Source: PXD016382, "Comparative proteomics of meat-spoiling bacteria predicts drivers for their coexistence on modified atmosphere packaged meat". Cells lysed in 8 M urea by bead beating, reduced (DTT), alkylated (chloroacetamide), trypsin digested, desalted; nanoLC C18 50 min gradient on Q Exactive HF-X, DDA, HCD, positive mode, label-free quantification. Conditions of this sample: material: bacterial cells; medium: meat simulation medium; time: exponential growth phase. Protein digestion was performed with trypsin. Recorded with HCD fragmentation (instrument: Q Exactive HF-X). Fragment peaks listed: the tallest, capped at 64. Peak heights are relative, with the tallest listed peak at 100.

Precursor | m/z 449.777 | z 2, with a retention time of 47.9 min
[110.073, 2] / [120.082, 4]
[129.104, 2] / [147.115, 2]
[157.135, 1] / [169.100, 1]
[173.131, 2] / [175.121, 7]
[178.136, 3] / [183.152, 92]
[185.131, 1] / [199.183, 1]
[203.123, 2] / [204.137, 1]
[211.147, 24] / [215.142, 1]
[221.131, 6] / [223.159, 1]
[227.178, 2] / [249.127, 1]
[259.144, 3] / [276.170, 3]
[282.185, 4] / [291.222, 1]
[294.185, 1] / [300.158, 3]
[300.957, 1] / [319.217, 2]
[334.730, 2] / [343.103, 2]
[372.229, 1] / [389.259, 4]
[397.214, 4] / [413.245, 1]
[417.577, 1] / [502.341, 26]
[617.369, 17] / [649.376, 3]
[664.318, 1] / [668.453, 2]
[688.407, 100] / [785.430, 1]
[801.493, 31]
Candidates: {"PIADLLTR": "99%"}
Bond coverage: 7 of 7
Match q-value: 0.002
Termini: one end was not made by the enzyme
Matched peaks: IA-CO internal (157.135) | y1 (175.121) | a2 (183.152) | IA internal (185.131) | LL-CO internal (199.183) | b2 (211.147) | LT internal (215.142) | LL internal (227.178) | y2-NH3 (259.144) | y2 (276.170) | b3 (282.185) | IAD internal (300.158) | y3-NH3 (372.229) | y3 (389.259) | b4 (397.214) | IADL internal (413.245) | y4 (502.341) | y5 (617.369) | y6 (688.407) | y7 (801.493)